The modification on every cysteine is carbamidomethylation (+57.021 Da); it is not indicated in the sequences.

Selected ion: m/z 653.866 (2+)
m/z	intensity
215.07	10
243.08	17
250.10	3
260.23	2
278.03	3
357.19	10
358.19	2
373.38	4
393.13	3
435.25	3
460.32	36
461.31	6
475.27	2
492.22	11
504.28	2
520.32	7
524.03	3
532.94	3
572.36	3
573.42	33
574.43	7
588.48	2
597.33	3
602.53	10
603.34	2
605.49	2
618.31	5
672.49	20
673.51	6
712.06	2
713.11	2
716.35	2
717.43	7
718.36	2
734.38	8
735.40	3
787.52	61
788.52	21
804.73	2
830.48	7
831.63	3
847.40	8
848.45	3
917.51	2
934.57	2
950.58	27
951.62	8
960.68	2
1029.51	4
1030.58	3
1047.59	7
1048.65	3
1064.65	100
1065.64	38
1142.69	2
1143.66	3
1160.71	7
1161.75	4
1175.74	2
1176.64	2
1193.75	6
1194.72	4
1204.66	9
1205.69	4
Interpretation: LENYDVISLIK
Probability correct: 99%
Also possible: none in contention
Modified residues: none
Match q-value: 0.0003
Protein match: Adenine phosphoribosyltransferase (apt, Q601D6)
Protein positions: 159-169
Species: Mesomycoplasma hyopneumoniae
Observed mass: 1305.717 Da
Order not fixed by the main ion series: none
Labelled peaks: 215.07 a2 | 243.08 b2 | 260.23 y2 | 357.19 b3 | 358.19 b3 isotope | 373.38 y3 | 460.32 y4 | 461.31 y4 isotope | 492.22 a4 | 520.32 b4 | 532.94 y9++ | 573.42 y5 | 574.43 y5 isotope | 597.33 y10++ | 618.31 b5-NH3 | 672.49 y6 | 673.51 y6 isotope | 716.35 b6-H2O | 717.43 b6-NH3 | 718.36 b6-NH3 isotope | 734.38 b6 | 735.40 b6 isotope | 787.52 y7 | 788.52 y7 isotope | 830.48 b7-NH3 | 831.63 b7-NH3 isotope | 847.40 b7 | 848.45 b7 isotope | 934.57 b8 | 950.58 y8 | 951.62 y8 isotope | 1029.51 b9-H2O | 1064.65 y9 | 1065.64 y9 isotope | 1142.69 b10-H2O | 1143.66 b10-NH3 | 1160.71 b10 | 1161.75 b10 isotope | 1175.74 y10-H2O | 1193.75 y10 | 1194.72 y10 isotope

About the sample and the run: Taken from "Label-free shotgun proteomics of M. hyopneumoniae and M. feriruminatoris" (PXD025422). Species listed for the study: Mesomycoplasma hyopneumoniae 232 and Mycoplasma feriruminatoris. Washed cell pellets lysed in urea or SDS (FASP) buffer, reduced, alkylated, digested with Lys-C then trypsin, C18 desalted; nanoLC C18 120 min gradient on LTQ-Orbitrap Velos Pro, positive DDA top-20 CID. Sample details: strain: 232; material: cells; medium: Hayflick medium without glucose with 0.5% sodium pyruvate; time: 48 h growth. For digestion, trypsin was used. Instrument used: LTQ Orbitrap Velos. Fragmentation used: CID. Fragment masses are of low resolution, good to about 0.5 m/z.